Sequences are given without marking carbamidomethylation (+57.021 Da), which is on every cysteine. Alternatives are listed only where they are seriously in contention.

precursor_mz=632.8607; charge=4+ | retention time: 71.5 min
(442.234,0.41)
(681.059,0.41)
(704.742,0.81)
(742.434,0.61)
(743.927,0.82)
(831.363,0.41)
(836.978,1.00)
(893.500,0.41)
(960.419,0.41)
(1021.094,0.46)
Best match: SSELAAALLSVFLERAEDLPLRK
ID confidence: 90%
Modified residues: none
Elemental formula: C113H190N30O35
Monoisotopic mass: 2527.4010 Da
Mass error: +5.0 ppm
Cleavages seen: 6 of 22
Protein: Extended synaptotagmin-1 (Esyt1, Q3U7R1)
Location: 779-801
Organism: Mus musculus
Measured neutral mass: 2527.414 Da
Residues the ladder does not order: S1-E3, A6-L8, S10-V11, F12-K23
Annotation:
mz,ion
743.927,y12^2
836.978,y14^2
893.500,y15^2
1021.094,y18^2
681.059,y18^3
704.742,y19^3
742.434,y20^3

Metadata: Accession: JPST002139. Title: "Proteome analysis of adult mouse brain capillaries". Sample origin: Mus musculus. The sample was digested using trypsin. The measurements were made on TripleTOF 5600.